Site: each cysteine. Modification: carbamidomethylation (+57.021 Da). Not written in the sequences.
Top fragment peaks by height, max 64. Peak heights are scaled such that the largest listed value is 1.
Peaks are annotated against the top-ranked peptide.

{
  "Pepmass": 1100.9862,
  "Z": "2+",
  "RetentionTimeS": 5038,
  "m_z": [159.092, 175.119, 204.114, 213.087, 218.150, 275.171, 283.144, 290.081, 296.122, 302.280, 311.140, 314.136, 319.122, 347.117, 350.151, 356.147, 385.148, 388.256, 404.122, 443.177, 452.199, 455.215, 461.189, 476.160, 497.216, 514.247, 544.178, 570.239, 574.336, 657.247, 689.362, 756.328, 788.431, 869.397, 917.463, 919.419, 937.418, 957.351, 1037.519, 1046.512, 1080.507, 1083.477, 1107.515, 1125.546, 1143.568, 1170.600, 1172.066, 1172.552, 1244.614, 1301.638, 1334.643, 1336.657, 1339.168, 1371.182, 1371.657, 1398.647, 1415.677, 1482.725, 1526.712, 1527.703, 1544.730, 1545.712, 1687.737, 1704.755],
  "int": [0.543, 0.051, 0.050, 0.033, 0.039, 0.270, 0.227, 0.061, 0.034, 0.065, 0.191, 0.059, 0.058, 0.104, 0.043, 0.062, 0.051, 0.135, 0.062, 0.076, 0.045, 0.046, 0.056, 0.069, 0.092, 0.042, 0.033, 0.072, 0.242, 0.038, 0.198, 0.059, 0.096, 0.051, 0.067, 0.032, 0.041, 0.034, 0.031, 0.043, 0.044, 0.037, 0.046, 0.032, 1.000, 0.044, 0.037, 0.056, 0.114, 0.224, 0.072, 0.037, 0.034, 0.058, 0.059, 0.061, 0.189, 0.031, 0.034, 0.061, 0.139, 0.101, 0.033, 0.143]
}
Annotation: {"159.092": "immonium W", "218.150": "y2", "275.171": "y3", "283.144": "a2", "290.081": "int. CE", "311.140": "b2", "319.122": "int. WC-CO", "347.117": "int. WC", "350.151": "int. YW", "356.147": "int. PEE", "388.256": "y4", "404.122": "int. CEN", "455.215": "int. PEEV", "476.160": "int. WCE", "497.216": "b3", "570.239": "int. PEEVD", "574.336": "y5", "657.247": "b4", "689.362": "y6", "788.431": "y7", "917.463": "y8", "937.418": "y16-NH3^2", "957.351": "b7", "1046.512": "y9", "1125.546": "y10-H2O", "1143.568": "y10", "1244.614": "y11", "1301.638": "y12", "1398.647": "y13-NH3", "1415.677": "y13", "1526.712": "y14-H2O", "1527.703": "y14-NH3", "1544.730": "y14", "1687.737": "y15-NH3", "1704.755": "y15"}
Peptide: FYWCENGTPEEVDWLGAK
Conf.: 0.99
Modifications: only the fixed ones
Formula: C101H137N23O31S
Precursor error: +0.3 ppm
Intensity explained: 77%
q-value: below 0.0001
Protein: NAD(P)-binding domain-containing protein (Esi_0023_0146, D8LIZ7)
Position in protein: 177-194
Measured neutral mass: 2199.958 Da
Stretches of unproven order: F1-Y2, A17-K18

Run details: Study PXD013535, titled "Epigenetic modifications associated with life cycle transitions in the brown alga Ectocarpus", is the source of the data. Source organism: Ectocarpus siliculosus. The sample: strain: Ec32; material: histones from isolated nuclei; extract: acid-extracted histones, SDS-PAGE gel band, protease digest. The proteins underwent trypsin digestion. Instrument = Q Exactive HF-X; fragmentation = HCD.